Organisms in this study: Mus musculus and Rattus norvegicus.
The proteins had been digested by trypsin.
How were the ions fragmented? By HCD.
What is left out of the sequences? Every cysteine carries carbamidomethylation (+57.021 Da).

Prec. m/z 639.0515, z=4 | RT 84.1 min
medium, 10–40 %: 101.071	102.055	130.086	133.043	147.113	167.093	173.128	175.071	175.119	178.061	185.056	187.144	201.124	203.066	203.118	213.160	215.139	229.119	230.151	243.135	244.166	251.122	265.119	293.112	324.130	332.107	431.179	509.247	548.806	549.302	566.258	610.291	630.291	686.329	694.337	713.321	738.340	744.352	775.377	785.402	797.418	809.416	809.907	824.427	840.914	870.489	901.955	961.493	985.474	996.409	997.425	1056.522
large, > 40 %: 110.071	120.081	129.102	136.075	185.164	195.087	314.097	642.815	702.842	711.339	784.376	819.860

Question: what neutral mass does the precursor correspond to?
Evaluating 4 × (m/z − 1.00728) gives 2552.177 Da.

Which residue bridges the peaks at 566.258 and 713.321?
With a residue mass of 147.068, phenylalanine (F) matches the gap of 147.063.

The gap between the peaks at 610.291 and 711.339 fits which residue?
Gap 101.048: threonine (T), residue mass 101.048.

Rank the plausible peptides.
GHELEFCLYGKEEHLTTNGYR (near certain)

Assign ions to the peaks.
y1 175.119, y4 509.247, y5 610.291, y6 711.339, y7 824.427, y8 961.493, y12^2+ 702.842, y13^2+ 784.376, y14^2+ 840.914, b2 195.087, b3 324.130, b5 566.258, b6 713.321, y13-H2O^2+ 775.377, y16-H2O^2+ 985.474, a2 167.093, imm. E 102.055, imm. H 110.071, imm. F 120.081, imm. C(cam) 133.043, imm. Y 136.075